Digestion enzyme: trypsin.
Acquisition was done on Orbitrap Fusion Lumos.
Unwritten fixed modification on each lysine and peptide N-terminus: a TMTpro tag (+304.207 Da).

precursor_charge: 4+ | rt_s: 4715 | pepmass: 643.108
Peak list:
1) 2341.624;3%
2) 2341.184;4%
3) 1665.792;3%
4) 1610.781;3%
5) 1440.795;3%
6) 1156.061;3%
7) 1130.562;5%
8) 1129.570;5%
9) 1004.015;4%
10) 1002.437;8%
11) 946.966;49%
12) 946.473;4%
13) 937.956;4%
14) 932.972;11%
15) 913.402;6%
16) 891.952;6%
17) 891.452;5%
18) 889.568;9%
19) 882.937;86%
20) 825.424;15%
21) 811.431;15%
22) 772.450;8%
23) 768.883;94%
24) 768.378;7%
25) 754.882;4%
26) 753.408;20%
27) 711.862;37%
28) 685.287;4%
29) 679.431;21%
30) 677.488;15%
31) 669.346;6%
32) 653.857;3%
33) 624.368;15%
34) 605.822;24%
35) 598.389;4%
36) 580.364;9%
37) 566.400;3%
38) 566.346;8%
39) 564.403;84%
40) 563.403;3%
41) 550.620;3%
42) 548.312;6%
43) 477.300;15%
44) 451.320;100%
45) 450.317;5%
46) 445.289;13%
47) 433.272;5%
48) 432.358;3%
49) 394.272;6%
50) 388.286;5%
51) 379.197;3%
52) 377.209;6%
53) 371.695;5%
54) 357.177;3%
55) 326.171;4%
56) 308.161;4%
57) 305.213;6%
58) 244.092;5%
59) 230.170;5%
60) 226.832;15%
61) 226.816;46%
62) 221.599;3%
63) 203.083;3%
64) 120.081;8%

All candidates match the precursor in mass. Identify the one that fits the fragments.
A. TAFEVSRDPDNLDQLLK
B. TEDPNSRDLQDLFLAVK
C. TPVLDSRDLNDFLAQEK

Answer: A
Matches among the b and y ions: 13 for A, 1 for B and 2 for C.

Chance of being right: 99%
Fragment assignments: y1 at 451.320, y2 at 564.403, y3 at 677.488, b2 at 477.300, b3 at 624.368, b4 at 753.408, b7 2+ at 548.312, b8 2+ at 605.822, b10 2+ at 711.862, b11 2+ at 768.883, b12 2+ at 825.424, b13 2+ at 882.937, b14 2+ at 946.966, b14-H2O 2+ at 937.956, internal DQ at 244.092, internal LDQ at 357.177, immonium F at 120.081, intact tag at 305.213